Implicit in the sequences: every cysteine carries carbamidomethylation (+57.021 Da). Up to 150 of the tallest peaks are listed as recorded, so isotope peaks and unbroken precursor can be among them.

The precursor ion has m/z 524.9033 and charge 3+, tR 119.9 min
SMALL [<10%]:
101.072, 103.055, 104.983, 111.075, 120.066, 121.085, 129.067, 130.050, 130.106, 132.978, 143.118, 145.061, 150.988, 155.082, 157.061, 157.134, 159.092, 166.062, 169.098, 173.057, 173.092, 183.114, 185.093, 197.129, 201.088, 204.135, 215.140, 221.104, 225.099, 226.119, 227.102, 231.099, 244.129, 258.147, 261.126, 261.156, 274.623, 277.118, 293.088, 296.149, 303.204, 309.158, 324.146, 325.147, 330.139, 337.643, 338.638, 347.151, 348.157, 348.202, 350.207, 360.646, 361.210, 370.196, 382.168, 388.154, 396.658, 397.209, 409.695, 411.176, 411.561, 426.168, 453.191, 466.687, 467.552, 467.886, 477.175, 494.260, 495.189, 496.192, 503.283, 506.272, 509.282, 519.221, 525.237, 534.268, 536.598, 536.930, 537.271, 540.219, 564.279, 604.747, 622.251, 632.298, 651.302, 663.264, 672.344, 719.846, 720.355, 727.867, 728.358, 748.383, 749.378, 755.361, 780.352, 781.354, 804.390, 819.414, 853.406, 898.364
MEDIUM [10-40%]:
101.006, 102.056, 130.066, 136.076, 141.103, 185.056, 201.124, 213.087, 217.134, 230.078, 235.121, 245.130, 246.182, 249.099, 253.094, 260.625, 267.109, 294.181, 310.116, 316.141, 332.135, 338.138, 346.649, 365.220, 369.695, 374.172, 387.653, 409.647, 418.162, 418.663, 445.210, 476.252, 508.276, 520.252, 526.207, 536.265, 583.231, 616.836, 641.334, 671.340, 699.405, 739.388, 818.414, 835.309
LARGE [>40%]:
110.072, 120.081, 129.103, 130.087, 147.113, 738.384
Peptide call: [Carbamyl]-EHWSHDPFEAFK, 99%
Mods: carbamylation on the N-terminus; Chemical formula: C73H93N19O21; Share of listed intensity explained: 48%; Bond coverage: 10 of 11; From protein: Aminoacylase-1 (ACY1, Q03154); Location: 89-100; Measured neutral mass: 1571.688 Da
Assigned peaks:
y(1): 147.113
y(2): 294.181
y(3): 365.220
y(3)^2: 183.114
y(4): 494.260
y(5): 641.334
y(6): 738.384
y(6)^2: 369.695
y(7): 853.406
y(10)^2: 632.298
y(11)^3: 467.552
b(1): 173.057
b(2): 310.116
b(4): 583.231
b(5)^2: 360.646
b(6): 835.309
b(6)^2: 418.162
b(7)^2: 466.687
b(8)^2: 540.219
b(9)^2: 604.747
y(1)-H2O: 129.103
y(1)-NH3: 130.087
y(4)-H2O: 476.252
a(1): 145.061
parent-NH3^3: 519.221
int FEA: 348.157
int PFE: 374.172
int HWS: 411.176
int PFEA: 445.210
int WSHD: 526.207
Imm-E: 102.056
Imm-H: 110.072
Imm-F: 120.081
Imm-W: 159.092
Imm-H+i: 111.075
Imm-F+i: 121.085
y(6)^2+i: 370.196
b(6)^2+i: 418.663
y(11)^3+i: 467.886
y(6)+i: 739.388

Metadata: Organism: Homo sapiens. Sample conditions: method: Q Exactive, LC-MS/MS. The protease used was trypsin. The fragments were produced by HCD.